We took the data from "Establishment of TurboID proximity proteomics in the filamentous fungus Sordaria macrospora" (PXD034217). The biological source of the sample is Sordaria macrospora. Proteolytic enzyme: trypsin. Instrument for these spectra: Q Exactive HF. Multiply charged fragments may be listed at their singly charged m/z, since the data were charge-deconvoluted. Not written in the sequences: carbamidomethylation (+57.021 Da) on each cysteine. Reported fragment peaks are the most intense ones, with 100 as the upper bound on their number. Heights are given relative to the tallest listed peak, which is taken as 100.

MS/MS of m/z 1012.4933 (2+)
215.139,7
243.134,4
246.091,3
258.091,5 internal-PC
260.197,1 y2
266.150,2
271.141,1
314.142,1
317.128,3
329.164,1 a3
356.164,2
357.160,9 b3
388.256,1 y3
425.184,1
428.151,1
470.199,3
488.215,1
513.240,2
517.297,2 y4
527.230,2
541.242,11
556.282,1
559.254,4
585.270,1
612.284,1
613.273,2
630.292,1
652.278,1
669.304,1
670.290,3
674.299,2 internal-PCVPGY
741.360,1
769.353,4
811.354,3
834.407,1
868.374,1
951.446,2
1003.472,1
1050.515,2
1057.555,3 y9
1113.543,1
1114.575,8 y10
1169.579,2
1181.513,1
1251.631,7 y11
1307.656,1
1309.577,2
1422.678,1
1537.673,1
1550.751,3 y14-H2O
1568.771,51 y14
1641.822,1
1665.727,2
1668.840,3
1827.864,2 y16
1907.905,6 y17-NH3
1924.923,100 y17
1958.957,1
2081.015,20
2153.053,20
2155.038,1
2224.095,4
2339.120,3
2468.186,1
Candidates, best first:
  VPCVPGYHGPEQSVEQLK 99%
PTMs: only the fixed ones | Calculated monoisotopic mass: 2022.9833 Da | Error: -5.6 ppm | Explained intensity: 58% | Bond coverage: 10 of 17 | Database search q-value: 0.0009 | Source protein: Uncharacterized protein (SMACR_01282, A0A8S8ZXI4) | Residues: 176-193 | Organism: Sordaria macrospora | Termini: one end was not made by the enzyme | Order not shown by the fragments: P5-Y7, P10-V14, L17-K18